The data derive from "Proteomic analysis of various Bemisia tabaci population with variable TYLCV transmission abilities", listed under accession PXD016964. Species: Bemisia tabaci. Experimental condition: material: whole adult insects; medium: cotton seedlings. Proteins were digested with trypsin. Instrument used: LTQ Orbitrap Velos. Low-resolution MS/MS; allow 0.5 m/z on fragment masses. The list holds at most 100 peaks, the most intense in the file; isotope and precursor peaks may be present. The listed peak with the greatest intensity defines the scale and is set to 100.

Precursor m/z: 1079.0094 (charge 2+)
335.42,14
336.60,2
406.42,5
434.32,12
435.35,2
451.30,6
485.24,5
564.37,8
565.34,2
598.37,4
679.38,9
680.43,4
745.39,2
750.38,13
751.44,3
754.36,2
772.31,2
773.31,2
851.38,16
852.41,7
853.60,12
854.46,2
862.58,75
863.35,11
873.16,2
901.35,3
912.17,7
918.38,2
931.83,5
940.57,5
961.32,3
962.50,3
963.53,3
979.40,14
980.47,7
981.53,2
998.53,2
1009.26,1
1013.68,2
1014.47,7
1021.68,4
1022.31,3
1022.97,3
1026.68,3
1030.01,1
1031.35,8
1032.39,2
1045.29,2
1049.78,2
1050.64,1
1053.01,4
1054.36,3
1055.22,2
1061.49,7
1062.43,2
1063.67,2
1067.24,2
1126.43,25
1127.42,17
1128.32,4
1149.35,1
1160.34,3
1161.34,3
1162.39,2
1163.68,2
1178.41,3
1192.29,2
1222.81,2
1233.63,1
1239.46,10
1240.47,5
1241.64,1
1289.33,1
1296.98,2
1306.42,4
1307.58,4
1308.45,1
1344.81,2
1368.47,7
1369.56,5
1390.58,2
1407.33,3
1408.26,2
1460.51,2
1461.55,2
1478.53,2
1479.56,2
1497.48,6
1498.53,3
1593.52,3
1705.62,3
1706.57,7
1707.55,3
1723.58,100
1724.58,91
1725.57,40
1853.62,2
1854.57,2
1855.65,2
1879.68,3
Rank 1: NYGVPEEEIFQTADLFER
Confidence in the match: firm
PTMs: none
Formula: C97H141N23O33
Mass error: -0.9 ppm
Bonds covered: 12 of 17
Protein: Calponin-homology (CH) domain-containing protein (BEMITA_LOCUS2284, A0A9P0A3S2)
Assigned peaks:
335.42 b3
434.32 b4
435.35 b4 13C
451.30 y3
564.37 y4
565.34 y4 13C
679.38 y5
680.43 y5 13C
750.38 y6
751.44 y6 13C
851.38 y7
852.41 y7 13C
853.60 y14-18^2+
862.58 y14^2+
901.35 b8-17
940.57 y16^2+
961.32 y8-18
979.40 y8
980.47 y8 13C
1014.47 b9-17
1031.35 b9
1032.39 b9 13C
1126.43 y9
1127.42 y9 13C
1160.34 b10-18
1161.34 b10-17
1162.39 b10-17 13C
1178.41 b10
1239.46 y10
1240.47 y10 13C
1306.42 b11
1461.55 b13-17
1479.56 y12-18
1593.52 b14
1705.62 y14-18
1723.58 y14
1724.58 y14 13C
1853.62 b16
1854.57 b16 13C